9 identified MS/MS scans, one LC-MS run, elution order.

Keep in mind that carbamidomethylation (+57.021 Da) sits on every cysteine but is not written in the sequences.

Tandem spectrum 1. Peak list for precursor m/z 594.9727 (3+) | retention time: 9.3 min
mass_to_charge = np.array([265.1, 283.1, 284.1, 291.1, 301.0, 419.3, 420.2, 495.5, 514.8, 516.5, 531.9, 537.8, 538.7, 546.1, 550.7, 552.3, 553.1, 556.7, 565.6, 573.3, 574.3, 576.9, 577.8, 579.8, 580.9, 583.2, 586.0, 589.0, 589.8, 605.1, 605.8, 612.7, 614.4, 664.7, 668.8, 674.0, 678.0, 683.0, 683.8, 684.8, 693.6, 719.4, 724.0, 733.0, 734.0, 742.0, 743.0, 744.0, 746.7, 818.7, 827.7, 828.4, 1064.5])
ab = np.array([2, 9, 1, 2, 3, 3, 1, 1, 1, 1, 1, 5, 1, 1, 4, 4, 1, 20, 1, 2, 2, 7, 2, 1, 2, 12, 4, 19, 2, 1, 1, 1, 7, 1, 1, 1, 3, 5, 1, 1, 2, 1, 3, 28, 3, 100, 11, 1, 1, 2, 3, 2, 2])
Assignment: DGKPGTPGPAGEKGN[+0.9840]KGSK - fairly high
Precursor neutral mass: 1781.896 Da
Peaks accounted for: {"y4": 419.3, "y13++": 614.4, "y15++": 693.6, "y16++": 742.0, "b3": 301.0, "b12": 1064.5, "b15++": 683.0, "y16-H2O++": 733.0, "b3-H2O": 283.1, "y18+++ or y12-H2O++": 556.7, "p-H2O+++": 589.0, "y4 iso1": 420.2}

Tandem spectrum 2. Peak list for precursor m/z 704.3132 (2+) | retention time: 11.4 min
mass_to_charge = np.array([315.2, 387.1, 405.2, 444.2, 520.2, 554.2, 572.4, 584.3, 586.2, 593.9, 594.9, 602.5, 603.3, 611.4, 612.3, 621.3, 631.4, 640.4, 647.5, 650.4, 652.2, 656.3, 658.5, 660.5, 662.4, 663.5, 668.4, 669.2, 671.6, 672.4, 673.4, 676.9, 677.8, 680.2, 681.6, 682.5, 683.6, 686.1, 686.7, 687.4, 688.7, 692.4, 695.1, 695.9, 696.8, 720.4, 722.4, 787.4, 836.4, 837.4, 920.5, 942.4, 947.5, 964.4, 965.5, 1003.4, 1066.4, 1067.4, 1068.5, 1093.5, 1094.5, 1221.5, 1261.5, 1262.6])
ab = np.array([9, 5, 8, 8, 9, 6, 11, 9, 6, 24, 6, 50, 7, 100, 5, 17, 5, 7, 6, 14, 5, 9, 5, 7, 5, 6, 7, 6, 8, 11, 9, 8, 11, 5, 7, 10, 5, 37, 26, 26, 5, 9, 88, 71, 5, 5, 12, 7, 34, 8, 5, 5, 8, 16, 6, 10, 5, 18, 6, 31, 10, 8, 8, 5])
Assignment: SVQEQNTTDEEK - high
Precursor neutral mass: 1406.612 Da
Peaks accounted for: {"y3": 405.2, "y4": 520.2, "y5": 621.3, "y6": 722.4, "y7": 836.4, "y8": 964.4, "y9": 1093.5, "y10": 1221.5, "y10++": 611.4, "b3": 315.2, "b4": 444.2, "b5": 572.4, "b7": 787.4, "b9": 1003.4, "b11": 1261.5, "y3-H2O": 387.1, "y8-NH3": 947.5, "y10-H2O++": 602.5, "b5-H2O": 554.2, "b6-H2O": 668.4, "p-H2O++": 695.1, "y7 iso1": 837.4, "y8 iso1": 965.5, "y9 iso1": 1094.5, "b11 iso1": 1262.6}

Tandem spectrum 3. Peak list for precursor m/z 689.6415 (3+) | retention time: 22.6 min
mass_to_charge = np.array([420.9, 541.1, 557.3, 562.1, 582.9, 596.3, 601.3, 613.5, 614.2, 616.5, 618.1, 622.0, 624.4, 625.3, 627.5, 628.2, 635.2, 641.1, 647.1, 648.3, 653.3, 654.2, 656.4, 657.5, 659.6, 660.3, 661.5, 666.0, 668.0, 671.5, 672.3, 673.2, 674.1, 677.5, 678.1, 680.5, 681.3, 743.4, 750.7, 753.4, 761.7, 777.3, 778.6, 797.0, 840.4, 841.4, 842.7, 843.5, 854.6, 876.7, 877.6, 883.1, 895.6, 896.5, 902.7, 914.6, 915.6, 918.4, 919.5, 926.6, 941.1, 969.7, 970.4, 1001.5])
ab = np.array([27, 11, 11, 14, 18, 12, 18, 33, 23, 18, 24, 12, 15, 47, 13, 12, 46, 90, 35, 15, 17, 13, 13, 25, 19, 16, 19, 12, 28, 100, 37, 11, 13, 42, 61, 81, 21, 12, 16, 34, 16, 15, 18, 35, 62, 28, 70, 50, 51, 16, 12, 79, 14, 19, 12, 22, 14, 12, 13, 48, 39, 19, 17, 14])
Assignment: AGSSGN[+0.9840]SCITYQPSVSGEHK - fairly high
Precursor neutral mass: 2065.903 Da
Peaks accounted for: {"y5": 557.3, "y6": 656.4, "y7": 743.4, "y8": 840.4, "y13++": 753.4, "y14++": 797.0, "y15++": 854.6, "y16++": 883.1, "y17++": 926.6, "y18+++": 647.1, "b7": 562.1, "b12++": 614.2, "y8 iso1": 841.4}

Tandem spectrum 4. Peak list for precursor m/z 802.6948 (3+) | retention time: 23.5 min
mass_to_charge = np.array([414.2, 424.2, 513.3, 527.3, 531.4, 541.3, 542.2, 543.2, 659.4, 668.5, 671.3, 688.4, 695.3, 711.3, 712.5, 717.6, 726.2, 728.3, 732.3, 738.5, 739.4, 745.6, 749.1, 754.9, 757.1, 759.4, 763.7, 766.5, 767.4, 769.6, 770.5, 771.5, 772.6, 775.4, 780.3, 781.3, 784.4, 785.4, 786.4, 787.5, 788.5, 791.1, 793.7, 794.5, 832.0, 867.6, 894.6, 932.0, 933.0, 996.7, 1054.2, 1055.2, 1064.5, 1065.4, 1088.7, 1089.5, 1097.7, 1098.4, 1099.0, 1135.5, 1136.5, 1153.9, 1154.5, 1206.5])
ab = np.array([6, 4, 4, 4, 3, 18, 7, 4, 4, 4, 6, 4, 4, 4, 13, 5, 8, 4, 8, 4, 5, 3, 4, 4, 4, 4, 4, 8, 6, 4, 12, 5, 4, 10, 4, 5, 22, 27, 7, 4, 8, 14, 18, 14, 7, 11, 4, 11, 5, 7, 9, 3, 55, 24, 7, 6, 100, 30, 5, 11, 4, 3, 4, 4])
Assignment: VLSDEEASFESEQANKDHNEK - high
Precursor neutral mass: 2405.063 Da
Peaks accounted for: {"y4": 527.3, "y6": 770.5, "y13++": 788.5, "y14++": 832.0, "y15++": 867.6, "y17++": 996.7, "y18++": 1054.2, "y19++": 1097.7, "y6 iso1": 771.5}

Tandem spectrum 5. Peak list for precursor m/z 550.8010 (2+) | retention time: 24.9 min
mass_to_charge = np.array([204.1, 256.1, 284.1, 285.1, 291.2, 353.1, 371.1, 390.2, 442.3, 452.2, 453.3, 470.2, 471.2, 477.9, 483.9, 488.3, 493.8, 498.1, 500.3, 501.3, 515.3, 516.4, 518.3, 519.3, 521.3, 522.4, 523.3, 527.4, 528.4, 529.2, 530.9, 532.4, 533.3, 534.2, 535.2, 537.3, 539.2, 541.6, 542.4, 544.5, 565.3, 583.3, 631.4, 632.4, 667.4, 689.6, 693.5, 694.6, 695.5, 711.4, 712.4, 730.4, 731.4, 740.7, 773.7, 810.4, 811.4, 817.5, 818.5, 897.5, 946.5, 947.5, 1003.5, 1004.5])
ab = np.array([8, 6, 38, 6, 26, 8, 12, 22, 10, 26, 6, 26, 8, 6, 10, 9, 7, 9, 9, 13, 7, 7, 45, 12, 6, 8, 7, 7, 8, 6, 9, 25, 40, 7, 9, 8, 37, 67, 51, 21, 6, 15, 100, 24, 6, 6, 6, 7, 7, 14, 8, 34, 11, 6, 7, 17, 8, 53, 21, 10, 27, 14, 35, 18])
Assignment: PGESVIQVSGK - high
Precursor neutral mass: 1099.587 Da
Peaks accounted for: {"y2": 204.1, "y3": 291.2, "y4": 390.2, "y5": 518.3, "y6": 631.4, "y7": 730.4, "y8": 817.5, "y9": 946.5, "y10": 1003.5, "b3": 284.1, "b4": 371.1, "b5": 470.2, "b6": 583.3, "b7": 711.4, "b8": 810.4, "b9": 897.5, "y5-H2O": 500.3, "y5-NH3": 501.3, "b4-H2O": 353.1, "b5-H2O": 452.2, "b6-H2O": 565.3, "b7-H2O": 693.5, "a3": 256.1, "p-H2O++": 541.6, "b5-H2O iso1": 453.3, "b5 iso1": 471.2, "y5 iso1": 519.3, "y6 iso1": 632.4, "y7 iso1": 731.4, "b8 iso1": 811.4, "y8 iso1": 818.5, "y9 iso1": 947.5, "y10 iso1": 1004.5}

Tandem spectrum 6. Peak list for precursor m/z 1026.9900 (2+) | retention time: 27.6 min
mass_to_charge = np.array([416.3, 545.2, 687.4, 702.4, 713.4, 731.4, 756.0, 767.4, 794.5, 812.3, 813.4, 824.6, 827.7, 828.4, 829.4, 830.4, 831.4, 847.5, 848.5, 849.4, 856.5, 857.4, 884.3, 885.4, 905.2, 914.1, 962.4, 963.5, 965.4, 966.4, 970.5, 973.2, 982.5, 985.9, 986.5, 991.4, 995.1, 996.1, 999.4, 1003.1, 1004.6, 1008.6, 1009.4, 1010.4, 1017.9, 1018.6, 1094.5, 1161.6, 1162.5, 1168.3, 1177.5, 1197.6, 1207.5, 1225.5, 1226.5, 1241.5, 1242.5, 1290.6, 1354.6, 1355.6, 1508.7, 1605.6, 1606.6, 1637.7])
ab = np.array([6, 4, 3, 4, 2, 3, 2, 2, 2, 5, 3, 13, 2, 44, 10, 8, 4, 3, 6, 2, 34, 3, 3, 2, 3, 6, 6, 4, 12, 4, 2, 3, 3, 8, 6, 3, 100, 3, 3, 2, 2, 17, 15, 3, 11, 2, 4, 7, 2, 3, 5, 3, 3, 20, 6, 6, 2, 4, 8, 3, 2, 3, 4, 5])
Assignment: ILDGGSGVIM[+15.9949]EHPGEESPGR - high
Precursor neutral mass: 2051.965 Da
Peaks accounted for: {"y4": 416.3, "y5": 545.2, "y7": 731.4, "y8": 828.4, "y9": 965.4, "y10": 1094.5, "y11": 1241.5, "y12": 1354.6, "y14++": 756.0, "y17++": 856.5, "y19++": 970.5, "b9": 812.3, "b12": 1225.5, "b15": 1508.7, "y7-H2O": 713.4, "b9-H2O": 794.5, "b12-H2O": 1207.5, "a12": 1197.6, "p-H2O++": 1017.9, "y8 iso1": 829.4, "y9 iso1": 966.4, "b12 iso1": 1226.5, "y11 iso1": 1242.5, "y12 iso1": 1355.6}

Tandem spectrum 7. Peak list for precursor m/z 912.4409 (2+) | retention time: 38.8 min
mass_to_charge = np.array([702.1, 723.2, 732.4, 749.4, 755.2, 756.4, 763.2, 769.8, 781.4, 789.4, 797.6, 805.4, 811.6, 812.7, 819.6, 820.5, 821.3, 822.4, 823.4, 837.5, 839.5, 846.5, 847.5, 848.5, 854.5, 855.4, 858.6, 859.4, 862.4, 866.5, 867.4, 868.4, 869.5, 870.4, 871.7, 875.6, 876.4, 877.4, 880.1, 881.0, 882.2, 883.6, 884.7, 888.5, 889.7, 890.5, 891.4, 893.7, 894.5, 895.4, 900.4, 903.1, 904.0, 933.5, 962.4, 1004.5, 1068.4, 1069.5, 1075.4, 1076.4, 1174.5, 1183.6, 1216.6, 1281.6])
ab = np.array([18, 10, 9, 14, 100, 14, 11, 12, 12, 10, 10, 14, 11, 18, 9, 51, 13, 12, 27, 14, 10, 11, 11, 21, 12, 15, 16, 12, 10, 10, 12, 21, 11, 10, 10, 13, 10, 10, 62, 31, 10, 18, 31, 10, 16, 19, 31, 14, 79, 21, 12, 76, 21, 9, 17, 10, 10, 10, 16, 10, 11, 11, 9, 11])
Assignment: M[+15.9949]INQFVLAAGCAADQAK - fairly high
Precursor neutral mass: 1822.867 Da
Peaks accounted for: {"y7": 763.2, "y8": 820.5, "y9": 891.4, "y10": 962.4, "y11": 1075.4, "y12": 1174.5, "b6": 749.4, "b7": 862.4, "b8": 933.5, "b9": 1004.5, "b6-NH3": 732.4, "p-H2O++": 903.1, "y8 iso1": 821.3, "y11 iso1": 1076.4}

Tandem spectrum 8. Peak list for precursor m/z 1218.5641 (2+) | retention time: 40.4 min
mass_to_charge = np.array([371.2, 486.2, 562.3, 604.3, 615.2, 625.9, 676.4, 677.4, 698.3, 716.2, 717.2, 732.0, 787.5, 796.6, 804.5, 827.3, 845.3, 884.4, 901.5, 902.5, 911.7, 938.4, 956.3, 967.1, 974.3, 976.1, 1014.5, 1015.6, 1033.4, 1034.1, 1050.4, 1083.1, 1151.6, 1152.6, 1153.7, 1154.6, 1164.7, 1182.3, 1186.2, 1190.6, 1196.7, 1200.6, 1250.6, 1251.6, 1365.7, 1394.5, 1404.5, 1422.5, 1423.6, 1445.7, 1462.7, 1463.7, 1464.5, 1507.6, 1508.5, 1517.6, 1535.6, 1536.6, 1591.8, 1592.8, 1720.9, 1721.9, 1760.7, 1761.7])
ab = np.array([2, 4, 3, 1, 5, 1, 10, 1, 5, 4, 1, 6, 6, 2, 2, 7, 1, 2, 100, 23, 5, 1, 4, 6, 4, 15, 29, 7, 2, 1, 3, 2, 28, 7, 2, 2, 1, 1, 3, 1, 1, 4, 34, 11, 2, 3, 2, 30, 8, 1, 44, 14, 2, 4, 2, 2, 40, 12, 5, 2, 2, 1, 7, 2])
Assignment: CQ[-17.0265]VDETEEPDVHLPQPYAVAR - fairly high
Precursor neutral mass: 2435.114 Da
Peaks accounted for: {"y6": 676.4, "y7": 804.5, "y8": 901.5, "y9": 1014.5, "y10": 1151.6, "y11": 1250.6, "y12": 1365.7, "y13": 1462.7, "y13++": 732.0, "y14": 1591.8, "y15": 1720.9, "y16++": 911.7, "y17++": 976.1, "y18++": 1033.4, "b4": 486.2, "b5": 615.2, "b6": 716.2, "b8": 974.3, "b12": 1422.5, "b13": 1535.6, "b15": 1760.7, "y5-NH3": 562.3, "y8-NH3": 884.4, "y17-H2O++": 967.1, "b6-H2O": 698.3, "b7-H2O": 827.3, "b8-H2O": 956.3, "b12-H2O": 1404.5, "b13-H2O": 1517.6, "a12": 1394.5, "a13": 1507.6, "y6 iso1": 677.4, "b6 iso1": 717.2, "y8 iso1": 902.5, "y9 iso1": 1015.6, "y10 iso1": 1152.6, "y11 iso1": 1251.6, "b12 iso1": 1423.6, "y13 iso1": 1463.7, "b13 iso1": 1536.6, "y14 iso1": 1592.8, "y15 iso1": 1721.9, "b15 iso1": 1761.7}

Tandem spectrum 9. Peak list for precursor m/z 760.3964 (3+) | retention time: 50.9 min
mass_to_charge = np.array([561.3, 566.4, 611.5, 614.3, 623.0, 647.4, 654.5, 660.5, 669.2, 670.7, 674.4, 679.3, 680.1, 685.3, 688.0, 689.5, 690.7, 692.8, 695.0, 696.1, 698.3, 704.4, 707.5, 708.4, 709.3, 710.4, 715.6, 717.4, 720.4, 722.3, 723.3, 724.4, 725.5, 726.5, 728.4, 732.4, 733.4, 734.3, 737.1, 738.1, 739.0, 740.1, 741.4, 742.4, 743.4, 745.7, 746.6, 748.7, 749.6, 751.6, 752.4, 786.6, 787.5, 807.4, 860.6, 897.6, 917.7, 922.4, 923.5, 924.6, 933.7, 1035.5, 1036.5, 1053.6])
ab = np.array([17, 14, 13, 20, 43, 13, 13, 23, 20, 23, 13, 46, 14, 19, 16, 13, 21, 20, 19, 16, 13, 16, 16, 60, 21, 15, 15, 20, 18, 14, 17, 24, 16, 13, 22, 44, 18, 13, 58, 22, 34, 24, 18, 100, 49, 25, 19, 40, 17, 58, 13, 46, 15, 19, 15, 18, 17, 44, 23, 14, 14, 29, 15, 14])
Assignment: APQTIHLPSGEILDVFDAAER - fairly high
Precursor neutral mass: 2278.167 Da
Peaks accounted for: {"y5": 561.3, "y6": 708.4, "y7": 807.4, "y8": 922.4, "y9": 1035.5, "b12++": 623.0, "b13++": 679.3, "b14++": 737.1, "b15++": 786.6, "b17++": 917.7, "y6 iso1": 709.3, "y8 iso1": 923.5, "y9 iso1": 1036.5}

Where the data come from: Conditions of this sample: run type: standard; material: synthetic tryptic peptide pool. The measurements used Orbitrap Fusion ETD as the mass spectrometer and CID for fragmentation. Fragment m/z values are accurate only to about 0.5. Source: synthetic peptides.